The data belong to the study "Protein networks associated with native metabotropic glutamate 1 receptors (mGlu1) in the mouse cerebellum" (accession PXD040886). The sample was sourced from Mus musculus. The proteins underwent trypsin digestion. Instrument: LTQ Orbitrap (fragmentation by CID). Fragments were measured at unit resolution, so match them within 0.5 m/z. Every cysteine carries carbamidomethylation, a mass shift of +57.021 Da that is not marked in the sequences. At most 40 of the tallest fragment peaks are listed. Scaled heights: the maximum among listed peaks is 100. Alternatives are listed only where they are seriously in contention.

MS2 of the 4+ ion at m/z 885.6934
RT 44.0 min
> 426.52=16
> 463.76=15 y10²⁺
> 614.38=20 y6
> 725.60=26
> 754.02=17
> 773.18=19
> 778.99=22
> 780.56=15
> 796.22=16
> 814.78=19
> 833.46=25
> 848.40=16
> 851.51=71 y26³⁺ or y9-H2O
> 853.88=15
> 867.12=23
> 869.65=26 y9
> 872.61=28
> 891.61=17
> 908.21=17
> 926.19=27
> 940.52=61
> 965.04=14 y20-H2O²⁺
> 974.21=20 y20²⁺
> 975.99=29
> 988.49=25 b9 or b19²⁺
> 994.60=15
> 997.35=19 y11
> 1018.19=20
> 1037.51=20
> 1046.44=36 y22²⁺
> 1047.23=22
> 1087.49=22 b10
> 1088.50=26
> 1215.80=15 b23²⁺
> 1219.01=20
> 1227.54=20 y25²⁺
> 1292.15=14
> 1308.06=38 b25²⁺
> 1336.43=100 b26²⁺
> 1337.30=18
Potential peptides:
* SLM[Oxidation]DQLQGVVTNFGSGIPDFHAVLAGPGTPGN[Deamidated]GLR (80%)
Precursor neutral mass: 3538.744 Da